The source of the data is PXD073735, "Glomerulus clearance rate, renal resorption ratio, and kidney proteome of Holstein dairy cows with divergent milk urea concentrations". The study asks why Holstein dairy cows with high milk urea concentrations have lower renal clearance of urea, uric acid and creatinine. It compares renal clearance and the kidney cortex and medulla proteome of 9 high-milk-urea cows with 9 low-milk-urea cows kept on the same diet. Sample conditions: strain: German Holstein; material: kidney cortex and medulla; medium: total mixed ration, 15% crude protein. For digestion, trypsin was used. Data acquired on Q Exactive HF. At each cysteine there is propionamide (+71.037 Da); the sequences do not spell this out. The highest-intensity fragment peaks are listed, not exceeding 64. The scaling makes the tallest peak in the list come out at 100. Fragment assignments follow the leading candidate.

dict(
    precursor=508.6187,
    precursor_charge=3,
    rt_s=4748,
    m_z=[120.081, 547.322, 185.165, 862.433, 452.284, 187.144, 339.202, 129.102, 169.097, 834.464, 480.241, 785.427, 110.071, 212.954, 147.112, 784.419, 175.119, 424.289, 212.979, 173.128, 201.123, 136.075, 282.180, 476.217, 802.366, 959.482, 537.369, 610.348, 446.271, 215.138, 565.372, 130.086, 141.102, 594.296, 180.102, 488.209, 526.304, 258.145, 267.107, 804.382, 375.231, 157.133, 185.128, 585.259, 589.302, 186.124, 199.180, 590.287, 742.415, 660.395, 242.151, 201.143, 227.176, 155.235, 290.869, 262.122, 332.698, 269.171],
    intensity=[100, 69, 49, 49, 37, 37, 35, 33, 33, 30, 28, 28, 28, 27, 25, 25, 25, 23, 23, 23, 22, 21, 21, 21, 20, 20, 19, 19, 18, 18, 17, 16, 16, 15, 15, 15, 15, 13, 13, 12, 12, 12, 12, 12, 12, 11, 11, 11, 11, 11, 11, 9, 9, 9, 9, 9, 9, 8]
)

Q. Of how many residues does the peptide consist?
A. Residues: 14.

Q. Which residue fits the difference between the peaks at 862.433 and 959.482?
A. They sit 97.049 apart, and that matches proline (P) (residue mass 97.053).

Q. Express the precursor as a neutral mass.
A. Take the m/z, subtract 1.00728, multiply what remains by 3, and you get 1522.834 Da.

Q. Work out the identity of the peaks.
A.
mz,ion
147.112,y1 +K
862.433,y7
959.482,y8 +P
480.241,y8 2+
169.097,b2 +PA
282.180,b3 +L
339.202,b4 +G
452.284,b5 +I
565.372,b6 +L
129.102,y1-H2O
130.086,y1-NH3
258.145,y2-H2O
141.102,a2
424.289,a5
242.151,internal ALG
488.209,internal PENF
120.081,F immonium

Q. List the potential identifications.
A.
- PALGILPPENFVEK | almost certain, 99%

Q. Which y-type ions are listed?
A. y1, y7 and y8.

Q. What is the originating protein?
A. 4-aminobutyrate aminotransferase, mitochondrial (ABAT, F1MFB7), residues 129 to 142.

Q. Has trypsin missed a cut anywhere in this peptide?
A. No missed sites.

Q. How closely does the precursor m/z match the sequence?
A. Using the theoretical m/z of 508.6205, one obtains an error of -3.4 ppm.